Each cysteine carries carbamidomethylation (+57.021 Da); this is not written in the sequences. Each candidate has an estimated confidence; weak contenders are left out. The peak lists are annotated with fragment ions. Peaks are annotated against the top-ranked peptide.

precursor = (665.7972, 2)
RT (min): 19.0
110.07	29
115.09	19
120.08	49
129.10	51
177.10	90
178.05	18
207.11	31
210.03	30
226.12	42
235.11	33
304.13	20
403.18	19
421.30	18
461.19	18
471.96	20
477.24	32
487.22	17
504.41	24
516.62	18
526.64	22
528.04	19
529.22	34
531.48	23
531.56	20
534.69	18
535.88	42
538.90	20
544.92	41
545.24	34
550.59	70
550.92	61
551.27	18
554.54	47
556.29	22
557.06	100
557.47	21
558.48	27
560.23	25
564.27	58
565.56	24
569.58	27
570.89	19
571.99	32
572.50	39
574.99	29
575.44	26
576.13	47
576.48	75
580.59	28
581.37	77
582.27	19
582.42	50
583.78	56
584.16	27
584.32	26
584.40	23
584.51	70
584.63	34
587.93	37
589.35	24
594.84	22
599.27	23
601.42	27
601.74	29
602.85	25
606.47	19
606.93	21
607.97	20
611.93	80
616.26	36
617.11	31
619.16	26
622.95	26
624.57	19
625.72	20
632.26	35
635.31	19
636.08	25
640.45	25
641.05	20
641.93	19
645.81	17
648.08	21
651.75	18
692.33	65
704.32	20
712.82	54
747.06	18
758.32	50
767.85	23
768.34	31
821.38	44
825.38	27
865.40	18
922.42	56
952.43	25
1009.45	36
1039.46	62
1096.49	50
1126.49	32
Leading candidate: not identified
Precursor neutral mass: 1329.580 Da

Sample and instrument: The sample was prepared from Mus musculus. The sample: material: keratinocytes; genotype: Cre-inducible TurboID-MAP3K1 transgenic. The sample was digested using trypsin. For these measurements the instrument was Orbitrap Eclipse and fragmentation was done by HCD.